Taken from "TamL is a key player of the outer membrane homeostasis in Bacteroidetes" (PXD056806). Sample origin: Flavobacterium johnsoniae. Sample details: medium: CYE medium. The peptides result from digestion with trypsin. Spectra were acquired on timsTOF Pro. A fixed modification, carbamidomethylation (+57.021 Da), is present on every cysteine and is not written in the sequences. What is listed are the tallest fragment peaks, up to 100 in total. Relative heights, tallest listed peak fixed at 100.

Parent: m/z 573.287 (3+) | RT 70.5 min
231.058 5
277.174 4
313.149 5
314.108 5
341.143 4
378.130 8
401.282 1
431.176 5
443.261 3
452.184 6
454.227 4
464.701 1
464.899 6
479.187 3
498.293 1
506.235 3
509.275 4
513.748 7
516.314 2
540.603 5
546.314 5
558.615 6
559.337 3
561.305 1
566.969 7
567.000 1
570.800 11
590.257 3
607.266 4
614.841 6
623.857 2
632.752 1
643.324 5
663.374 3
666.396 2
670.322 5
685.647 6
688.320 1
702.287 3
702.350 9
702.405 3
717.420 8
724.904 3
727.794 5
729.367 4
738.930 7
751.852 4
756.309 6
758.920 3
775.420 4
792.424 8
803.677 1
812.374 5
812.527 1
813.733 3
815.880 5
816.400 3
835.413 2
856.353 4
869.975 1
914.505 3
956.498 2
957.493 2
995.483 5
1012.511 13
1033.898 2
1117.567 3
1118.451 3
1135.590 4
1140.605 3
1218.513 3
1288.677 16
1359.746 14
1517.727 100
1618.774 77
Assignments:
* 401.282 = y3 +LIR
* 516.314 = y4 +D
* 663.374 = y5 +F
* 792.424 = y6 +E
* 1012.511 = y8 +GY
* 1140.605 = y9 +K
* 570.800 = y9++
* 1517.727 = y12 +N[Deamidated]DF
* 1618.774 = y13 +T
* 431.176 = b4
* 995.483 = y8-NH3
* 378.130 = internal N[Deamidated]DF
Sequence: VTN[Deamidated]DFKGYEFDLIR, probability 0.80
Precursor neutral mass: 1716.839 Da